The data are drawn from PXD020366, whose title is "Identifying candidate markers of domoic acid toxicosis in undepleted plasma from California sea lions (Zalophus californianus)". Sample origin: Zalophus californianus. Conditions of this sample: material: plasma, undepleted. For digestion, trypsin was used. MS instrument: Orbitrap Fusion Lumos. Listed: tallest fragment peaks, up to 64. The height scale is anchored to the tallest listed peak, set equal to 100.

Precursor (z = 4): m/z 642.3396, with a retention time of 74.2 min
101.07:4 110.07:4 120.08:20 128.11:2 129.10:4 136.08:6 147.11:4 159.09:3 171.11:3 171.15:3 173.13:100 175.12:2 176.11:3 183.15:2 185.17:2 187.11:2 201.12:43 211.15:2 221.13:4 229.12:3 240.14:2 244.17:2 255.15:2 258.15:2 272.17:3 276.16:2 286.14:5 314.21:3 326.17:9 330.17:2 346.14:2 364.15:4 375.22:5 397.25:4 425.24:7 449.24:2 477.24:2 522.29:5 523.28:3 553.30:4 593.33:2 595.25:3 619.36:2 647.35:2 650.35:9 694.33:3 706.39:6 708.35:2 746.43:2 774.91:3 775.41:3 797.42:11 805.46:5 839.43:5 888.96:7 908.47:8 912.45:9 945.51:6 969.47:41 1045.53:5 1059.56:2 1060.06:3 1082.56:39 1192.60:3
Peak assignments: y1 +R (175.12), y2 +P (272.17), y5 +FTV (619.36), y6 +S (706.39), y7 +V (805.46), y8 +C (908.47), y9 +H (1045.53), y10 +F (1192.60), y13^2 +KDL (774.91), y14^2 +E (839.43), y15^2 +V (888.96), y16^2 +L (945.51), y18^2 +DL (1059.56), b2 +SL (201.12), b4 +FT (449.24), y2-NH3 (255.15), a2 (173.13), internal-VS (187.11), internal-DL (229.12), internal-EK-H2O (240.14), internal-EK (258.15), internal-TDL (330.17), internal-FTD-H2O (346.14), internal-FTD (364.15), internal-LFTD (477.24), immonium H (110.07), immonium F (120.08), y13^2 iso1 (775.41), y18^2 iso1 (1060.06)
Ranked matches:
#1 SLFTDLLVEKDLFHCVSFTVPR (confidence 99%)
Calculated mass: 2565.3301 Da; Error: -0.3 ppm; Backbone bonds with an ion: 14 of 21